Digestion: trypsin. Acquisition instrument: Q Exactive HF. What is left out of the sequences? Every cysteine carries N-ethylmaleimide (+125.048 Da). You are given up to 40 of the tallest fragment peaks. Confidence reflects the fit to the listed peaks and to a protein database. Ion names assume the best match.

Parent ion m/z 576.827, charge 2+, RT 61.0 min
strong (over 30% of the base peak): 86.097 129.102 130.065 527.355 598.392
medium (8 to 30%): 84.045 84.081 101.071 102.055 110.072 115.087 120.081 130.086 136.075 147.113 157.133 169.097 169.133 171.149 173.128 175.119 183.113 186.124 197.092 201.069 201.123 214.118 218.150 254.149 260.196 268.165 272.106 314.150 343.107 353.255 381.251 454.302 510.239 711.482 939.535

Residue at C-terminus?
Residue: lysine (K).

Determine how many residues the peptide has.
Peptide length = 10 residues.

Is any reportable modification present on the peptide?
Negative.

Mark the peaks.
y1 at 147.113, y2 at 260.196, y5 at 527.355, y6 at 598.392, y7 at 711.482, y8 at 939.535, b2 at 214.118, y1-H2O at 129.102, y1-NH3 at 130.086, b2-NH3 at 197.092, a2 at 186.124, internal PGL at 268.165, internal PGLI at 381.251, internal CLAP at 510.239, immonium K-NH3 at 84.081, immonium L/I at 86.097

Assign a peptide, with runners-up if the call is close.
VNCLAPGLIK
P(correct): 98%